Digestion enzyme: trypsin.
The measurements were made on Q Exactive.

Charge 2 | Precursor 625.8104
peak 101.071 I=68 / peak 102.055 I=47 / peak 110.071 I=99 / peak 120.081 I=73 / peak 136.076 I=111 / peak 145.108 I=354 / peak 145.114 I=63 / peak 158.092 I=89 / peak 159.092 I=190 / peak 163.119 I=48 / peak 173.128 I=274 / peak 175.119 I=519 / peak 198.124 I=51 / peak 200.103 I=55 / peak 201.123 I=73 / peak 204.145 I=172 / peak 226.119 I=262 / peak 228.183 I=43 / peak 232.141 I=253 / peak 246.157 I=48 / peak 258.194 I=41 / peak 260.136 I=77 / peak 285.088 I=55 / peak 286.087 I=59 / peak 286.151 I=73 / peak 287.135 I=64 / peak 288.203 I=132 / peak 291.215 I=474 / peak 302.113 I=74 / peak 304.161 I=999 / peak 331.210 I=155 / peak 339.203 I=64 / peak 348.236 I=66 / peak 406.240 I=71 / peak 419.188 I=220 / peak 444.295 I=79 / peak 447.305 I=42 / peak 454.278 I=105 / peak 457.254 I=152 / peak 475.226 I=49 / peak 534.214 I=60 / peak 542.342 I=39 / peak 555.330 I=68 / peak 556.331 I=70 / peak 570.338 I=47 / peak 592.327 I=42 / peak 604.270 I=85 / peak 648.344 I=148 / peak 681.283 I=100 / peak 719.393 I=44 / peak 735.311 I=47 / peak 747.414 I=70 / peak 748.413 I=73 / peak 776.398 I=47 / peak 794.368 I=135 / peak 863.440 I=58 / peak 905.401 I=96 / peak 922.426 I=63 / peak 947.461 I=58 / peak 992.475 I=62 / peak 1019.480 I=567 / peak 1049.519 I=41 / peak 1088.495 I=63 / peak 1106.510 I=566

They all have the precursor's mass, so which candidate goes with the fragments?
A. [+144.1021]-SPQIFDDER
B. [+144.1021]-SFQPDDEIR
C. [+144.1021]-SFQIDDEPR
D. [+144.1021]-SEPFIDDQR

Answer A: [+144.1021]-SPQIFDDER.

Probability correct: 0.99
Peak labels: 175.119 -> y1, 304.161 -> y2, 419.188 -> y3, 534.214 -> y4, 681.283 -> y5, 794.368 -> y6, 922.426 -> y7, 1019.480 -> y8, 232.141 -> b1, 457.254 -> b3, 570.338 -> b4, 947.461 -> b7, 158.092 -> y1-NH3, 286.151 -> y2-H2O, 287.135 -> y2-NH3, 905.401 -> y7-NH3, 204.145 -> a1, 542.342 -> a4, 198.124 -> internal PQ-CO, 226.119 -> internal PQ, 339.203 -> internal PQI, 101.071 -> immonium Q, 102.055 -> immonium E, 120.081 -> immonium F, 145.108 -> intact tag